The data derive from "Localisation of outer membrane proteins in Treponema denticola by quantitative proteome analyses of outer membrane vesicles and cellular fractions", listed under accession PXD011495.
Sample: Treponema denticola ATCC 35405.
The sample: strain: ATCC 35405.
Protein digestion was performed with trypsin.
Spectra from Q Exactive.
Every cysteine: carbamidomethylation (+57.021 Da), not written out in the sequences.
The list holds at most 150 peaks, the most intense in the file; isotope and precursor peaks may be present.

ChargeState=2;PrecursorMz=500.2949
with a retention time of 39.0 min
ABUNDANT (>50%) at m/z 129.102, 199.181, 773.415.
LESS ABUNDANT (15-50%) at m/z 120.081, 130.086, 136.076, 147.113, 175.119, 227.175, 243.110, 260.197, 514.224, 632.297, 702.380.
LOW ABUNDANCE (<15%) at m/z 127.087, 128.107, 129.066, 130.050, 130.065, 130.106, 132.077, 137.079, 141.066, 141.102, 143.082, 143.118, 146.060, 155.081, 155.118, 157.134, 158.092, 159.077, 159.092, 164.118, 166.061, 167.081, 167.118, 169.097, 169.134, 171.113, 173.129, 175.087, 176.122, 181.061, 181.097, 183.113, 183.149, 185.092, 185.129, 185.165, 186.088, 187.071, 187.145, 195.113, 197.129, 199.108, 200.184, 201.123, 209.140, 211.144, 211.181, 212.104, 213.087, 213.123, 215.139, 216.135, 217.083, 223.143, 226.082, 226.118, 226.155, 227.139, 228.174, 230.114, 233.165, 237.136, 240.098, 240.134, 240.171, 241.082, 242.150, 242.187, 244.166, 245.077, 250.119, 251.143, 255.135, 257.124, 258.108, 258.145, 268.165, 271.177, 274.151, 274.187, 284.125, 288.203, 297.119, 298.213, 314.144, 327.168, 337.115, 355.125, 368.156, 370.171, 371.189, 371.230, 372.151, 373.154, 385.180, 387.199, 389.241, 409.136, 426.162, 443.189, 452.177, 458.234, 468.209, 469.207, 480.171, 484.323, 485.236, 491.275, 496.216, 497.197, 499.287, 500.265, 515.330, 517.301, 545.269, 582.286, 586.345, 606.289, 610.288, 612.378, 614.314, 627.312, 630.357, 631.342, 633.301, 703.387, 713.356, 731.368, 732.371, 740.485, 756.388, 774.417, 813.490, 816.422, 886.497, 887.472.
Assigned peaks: a2 (199.181) | y1-18 (129.102) | y7 (773.415) | y1 (147.113) | y1-17 (130.086) | b2 (227.175) | y6 (702.380) | y2 (260.197) | y7 isotope (774.417) | y5 (631.342) | int NQE (372.151) | y8 (886.497) | y3-18 (371.230) | y3 (389.241) | a2 isotope (200.184) | y4 (517.301) | int ANQ (314.144) | int ANQE (443.189) | int AAN (257.124) | y6 isotope (703.387) | y5-17 (614.314) | b3 (298.213) | y2-18 (242.187) | y4-18 (499.287) | y7-17 (756.388) | int NQEL (485.236) | int NQE isotope (373.154)
Possible identities:
- LLAANQELK, probability 0.99
Modifications: none | Monoisotopic mass: 998.5760 Da | Precursor mass error: -0.8 ppm | Share of listed intensity explained: 42% | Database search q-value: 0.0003 | Protein's organism: Treponema denticola | Measured neutral mass: 998.575 Da | Order taken from the database: none